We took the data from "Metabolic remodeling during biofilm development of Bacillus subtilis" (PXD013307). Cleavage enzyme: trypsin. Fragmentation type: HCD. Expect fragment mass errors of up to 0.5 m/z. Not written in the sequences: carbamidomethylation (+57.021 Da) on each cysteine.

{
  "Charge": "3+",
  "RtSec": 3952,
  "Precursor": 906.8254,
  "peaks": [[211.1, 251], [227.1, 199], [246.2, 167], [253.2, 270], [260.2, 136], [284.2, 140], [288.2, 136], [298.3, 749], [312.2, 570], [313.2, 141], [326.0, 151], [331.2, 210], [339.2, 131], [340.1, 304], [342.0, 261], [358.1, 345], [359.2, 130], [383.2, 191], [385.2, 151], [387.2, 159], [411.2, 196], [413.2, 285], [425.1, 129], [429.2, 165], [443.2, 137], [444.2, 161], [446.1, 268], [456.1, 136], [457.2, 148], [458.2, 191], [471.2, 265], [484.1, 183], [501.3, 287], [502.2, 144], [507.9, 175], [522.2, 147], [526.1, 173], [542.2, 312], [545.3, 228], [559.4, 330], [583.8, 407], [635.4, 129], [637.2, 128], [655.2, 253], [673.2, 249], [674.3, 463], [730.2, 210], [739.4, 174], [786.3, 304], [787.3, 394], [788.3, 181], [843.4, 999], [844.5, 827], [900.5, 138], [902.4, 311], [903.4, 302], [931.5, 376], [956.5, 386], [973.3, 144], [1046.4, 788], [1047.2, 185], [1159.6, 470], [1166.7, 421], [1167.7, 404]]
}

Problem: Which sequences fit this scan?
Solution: GILCAGGSDAPIEPVDPLLGIQSAVLR
Probability correct: 0.99

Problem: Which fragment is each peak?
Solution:
* 284.2 = b3
* 288.2 = y2
* 387.2 = y3
* 444.2 = b4
* 458.2 = y4
* 545.3 = y5
* 583.8 = y11 2+
* 673.2 = y6
* 739.4 = y14 2+
* 786.3 = y7
* 843.4 = y8
* 902.4 = b10
* 956.5 = y9
* 1166.7 = y11

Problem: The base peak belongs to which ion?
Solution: m/z 843.4 = y8; the last 8 residues (GIQSAVLR), charge 1+.

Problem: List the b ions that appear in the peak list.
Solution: b3, b4 and b10.

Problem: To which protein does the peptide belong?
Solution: Putative amidohydrolase YtcJ (ytcJ, O34355), residues 418 to 444.

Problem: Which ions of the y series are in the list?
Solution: y2, y3, y4, y5, y6, y7, y8, y9, y11 and y14.